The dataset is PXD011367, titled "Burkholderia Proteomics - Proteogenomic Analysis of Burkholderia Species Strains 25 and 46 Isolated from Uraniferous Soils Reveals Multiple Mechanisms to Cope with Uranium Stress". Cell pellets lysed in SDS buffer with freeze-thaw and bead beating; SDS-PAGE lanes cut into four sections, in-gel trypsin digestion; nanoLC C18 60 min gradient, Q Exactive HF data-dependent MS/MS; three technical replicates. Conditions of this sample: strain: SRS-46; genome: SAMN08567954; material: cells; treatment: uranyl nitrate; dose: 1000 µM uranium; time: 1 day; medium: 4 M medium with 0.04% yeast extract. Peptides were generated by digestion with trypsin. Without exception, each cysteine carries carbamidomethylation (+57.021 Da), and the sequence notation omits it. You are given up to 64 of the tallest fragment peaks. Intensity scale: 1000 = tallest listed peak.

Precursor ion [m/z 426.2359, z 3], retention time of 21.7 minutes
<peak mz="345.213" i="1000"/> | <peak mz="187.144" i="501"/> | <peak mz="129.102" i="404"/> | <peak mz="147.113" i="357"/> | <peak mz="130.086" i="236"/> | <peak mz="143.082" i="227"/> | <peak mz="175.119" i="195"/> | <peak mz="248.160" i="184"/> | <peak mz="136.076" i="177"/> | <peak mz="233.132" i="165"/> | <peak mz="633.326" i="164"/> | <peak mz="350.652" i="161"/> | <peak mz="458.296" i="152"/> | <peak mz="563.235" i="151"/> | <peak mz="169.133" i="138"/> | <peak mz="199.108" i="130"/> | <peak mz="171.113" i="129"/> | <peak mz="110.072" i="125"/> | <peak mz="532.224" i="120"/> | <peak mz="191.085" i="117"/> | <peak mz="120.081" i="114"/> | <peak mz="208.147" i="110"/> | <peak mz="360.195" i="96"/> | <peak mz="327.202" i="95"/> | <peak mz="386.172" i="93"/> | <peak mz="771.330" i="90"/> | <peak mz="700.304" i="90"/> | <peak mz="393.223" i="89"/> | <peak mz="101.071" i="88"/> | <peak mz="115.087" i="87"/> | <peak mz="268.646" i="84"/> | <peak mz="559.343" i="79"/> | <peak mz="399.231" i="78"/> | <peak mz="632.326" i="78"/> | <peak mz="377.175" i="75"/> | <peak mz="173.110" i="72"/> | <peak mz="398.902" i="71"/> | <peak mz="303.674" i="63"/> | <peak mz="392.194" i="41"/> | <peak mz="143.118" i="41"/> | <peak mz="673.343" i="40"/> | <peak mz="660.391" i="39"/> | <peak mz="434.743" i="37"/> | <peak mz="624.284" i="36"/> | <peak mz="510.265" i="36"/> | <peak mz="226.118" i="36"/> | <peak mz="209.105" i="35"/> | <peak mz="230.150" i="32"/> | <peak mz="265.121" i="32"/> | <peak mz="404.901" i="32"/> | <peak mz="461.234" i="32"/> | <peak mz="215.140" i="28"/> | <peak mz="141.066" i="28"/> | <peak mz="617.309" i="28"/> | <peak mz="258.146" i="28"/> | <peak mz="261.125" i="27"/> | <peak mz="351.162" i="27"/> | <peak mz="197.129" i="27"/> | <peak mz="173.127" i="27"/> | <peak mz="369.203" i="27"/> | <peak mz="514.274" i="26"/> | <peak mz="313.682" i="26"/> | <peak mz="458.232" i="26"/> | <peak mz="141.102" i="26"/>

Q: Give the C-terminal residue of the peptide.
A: Lysine (K).

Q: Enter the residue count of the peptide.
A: A total of 11 residues.

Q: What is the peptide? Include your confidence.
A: M[Oxidation]INKNTTIPTK, probability 99%

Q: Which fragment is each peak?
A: [(129.102, "y1-H2O"), (130.086, "y1-NH3"), (147.113, "y1"), (173.110, "y3^2"), (197.129, "b2-CH4SO"), (230.150, "y2-H2O"), (233.132, "a2"), (248.160, "y2"), (261.125, "b2"), (327.202, "y3-H2O"), (345.213, "y3"), (404.901, "p-CH4SO^3"), (458.232, "b8-NH3^2"), (458.296, "y4"), (559.343, "y5"), (617.309, "b5"), (660.391, "y6")]

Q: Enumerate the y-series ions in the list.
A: y1, y2, y3, y4, y5 and y6.

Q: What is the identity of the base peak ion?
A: Ion: y3. m/z: 345.213. Corresponds to the last 3 residues (PTK), charge 1+.

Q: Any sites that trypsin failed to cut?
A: 1: after K4.